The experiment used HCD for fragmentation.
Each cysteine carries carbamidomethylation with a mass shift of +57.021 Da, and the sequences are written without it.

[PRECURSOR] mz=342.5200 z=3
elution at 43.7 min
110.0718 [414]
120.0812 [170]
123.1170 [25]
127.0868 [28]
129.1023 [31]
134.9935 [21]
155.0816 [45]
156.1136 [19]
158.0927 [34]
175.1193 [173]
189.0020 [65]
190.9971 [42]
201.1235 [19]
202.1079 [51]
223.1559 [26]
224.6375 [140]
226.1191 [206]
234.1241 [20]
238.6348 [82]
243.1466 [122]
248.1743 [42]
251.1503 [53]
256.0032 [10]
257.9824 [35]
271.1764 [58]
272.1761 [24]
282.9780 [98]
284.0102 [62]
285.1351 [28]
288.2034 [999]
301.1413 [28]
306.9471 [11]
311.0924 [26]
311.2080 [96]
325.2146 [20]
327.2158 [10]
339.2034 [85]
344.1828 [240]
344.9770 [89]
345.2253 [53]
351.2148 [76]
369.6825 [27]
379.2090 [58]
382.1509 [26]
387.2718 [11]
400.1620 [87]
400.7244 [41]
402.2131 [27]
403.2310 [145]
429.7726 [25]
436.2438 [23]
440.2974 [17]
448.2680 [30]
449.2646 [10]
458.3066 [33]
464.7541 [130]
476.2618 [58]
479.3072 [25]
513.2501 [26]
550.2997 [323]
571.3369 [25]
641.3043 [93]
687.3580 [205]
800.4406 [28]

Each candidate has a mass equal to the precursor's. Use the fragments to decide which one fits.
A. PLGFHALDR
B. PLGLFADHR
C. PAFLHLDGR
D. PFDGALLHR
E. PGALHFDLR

Option E: PGALHFDLR.

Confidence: probable
Fragment ions: 175.1193 y1 | 288.2034 y2 | 403.2310 y3 | 550.2997 y4 | 687.3580 y5 | 344.1828 y5^2 | 800.4406 y6 | 400.7244 y6^2 | 436.2438 y7^2 | 464.7541 y8^2 | 155.0816 b2 | 226.1191 b3 | 339.2034 b4 | 476.2618 b5 | 238.6348 b5^2 | 369.6825 b7^2 | 158.0927 y1-17 | 271.1764 y2-17 | 127.0868 a2 | 311.2080 a4 | 448.2680 a5 | 223.1559 internal LH-28 | 251.1503 internal LH | 285.1351 internal HF | 379.2090 internal GALH | 400.1620 internal HFD | 513.2501 internal LHFD | 110.0718 H immonium | 120.0812 F immonium